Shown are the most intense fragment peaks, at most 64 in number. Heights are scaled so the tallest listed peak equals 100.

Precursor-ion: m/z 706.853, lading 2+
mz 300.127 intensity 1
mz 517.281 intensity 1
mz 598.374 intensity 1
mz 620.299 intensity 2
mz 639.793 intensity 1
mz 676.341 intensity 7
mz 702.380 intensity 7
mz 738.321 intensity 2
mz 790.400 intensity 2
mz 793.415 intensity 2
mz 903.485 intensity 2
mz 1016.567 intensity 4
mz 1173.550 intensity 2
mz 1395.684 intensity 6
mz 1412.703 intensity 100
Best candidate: NLVVGDETTSSLR + a sodium ion in place of a proton (+21.982 Da) (site open) [0.25]
Observed mass: 1411.691 Da
Fragment assignments: 620.299 b(6), 793.415 y(7), 1412.703 p

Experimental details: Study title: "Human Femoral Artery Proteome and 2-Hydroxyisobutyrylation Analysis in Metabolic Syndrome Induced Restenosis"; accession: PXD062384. The material is from Homo sapiens. Digestion was done with trypsin. For these measurements the instrument was timsTOF Pro. Fragment peaks have been charge-reduced to 1+ wherever their charge could be determined.